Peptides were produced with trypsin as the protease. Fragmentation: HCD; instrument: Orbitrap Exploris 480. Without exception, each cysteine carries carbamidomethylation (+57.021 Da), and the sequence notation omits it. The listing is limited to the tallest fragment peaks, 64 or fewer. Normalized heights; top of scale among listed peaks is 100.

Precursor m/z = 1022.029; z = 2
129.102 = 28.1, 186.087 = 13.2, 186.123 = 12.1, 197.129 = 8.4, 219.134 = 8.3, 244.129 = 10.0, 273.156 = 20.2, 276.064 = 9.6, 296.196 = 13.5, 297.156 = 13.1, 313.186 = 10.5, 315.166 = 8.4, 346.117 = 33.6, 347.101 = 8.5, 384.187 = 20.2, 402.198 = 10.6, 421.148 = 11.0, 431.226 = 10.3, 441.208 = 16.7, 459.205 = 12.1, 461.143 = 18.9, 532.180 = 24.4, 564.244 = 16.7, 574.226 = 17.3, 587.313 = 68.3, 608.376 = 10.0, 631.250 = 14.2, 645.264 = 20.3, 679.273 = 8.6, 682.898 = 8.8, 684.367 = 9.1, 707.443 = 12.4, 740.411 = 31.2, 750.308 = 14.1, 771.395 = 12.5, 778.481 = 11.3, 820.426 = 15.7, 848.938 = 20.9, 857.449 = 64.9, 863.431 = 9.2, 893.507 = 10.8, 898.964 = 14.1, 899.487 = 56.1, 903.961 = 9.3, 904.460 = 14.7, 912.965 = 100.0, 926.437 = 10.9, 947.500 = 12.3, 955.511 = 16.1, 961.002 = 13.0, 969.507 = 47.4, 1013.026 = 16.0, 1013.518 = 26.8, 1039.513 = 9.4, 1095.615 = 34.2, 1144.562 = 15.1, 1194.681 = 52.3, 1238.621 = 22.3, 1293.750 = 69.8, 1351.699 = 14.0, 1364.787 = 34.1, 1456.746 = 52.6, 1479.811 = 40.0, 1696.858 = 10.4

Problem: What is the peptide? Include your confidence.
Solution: VGSASGKPSKPVVVADCGQLS
Confidence in the match: 99%

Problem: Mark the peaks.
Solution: {"219.134": "y2", "564.244": "y5", "679.273": "y6", "750.308": "y7", "1144.562": "y11", "1456.746": "y14", "244.129": "b3", "315.166": "b4", "402.198": "b5", "587.313": "b7", "684.367": "b8", "771.395": "b9", "899.487": "b10", "1095.615": "b12", "1194.681": "b13", "1293.750": "b14", "1364.787": "b15", "682.898": "b15^2+", "1479.811": "b16", "740.411": "b16^2+", "820.426": "b17^2+", "1696.858": "b18", "848.938": "b18^2+", "912.965": "b19^2+", "969.507": "b20^2+", "297.156": "b4-18", "384.187": "b5-18", "441.208": "b6-18", "903.961": "b19-18^2+", "904.460": "b19-17^2+", "961.002": "b20-17^2+", "129.102": "a2", "1013.026": "prec-18^2+", "1013.518": "prec-17^2+", "186.087": "int. GQ", "186.123": "int. GK", "197.129": "int. PV", "273.156": "int. SGK", "276.064": "int. DC", "296.196": "int. PVV", "313.186": "int. KPS", "346.117": "int. CGQ", "347.101": "int. ADC", "461.143": "int. DCGQ", "608.376": "int. PSKPVV"}

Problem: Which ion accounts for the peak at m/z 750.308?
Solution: The peak at m/z 750.308 is the ion y7, which here means the last 7 residues (ADCGQLS), charge 1+.

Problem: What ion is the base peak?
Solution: m/z 912.965 is labelled b19^2+, which refers to the first 19 residues (VGSASGKPSKPVVVADCGQ), charge 2+.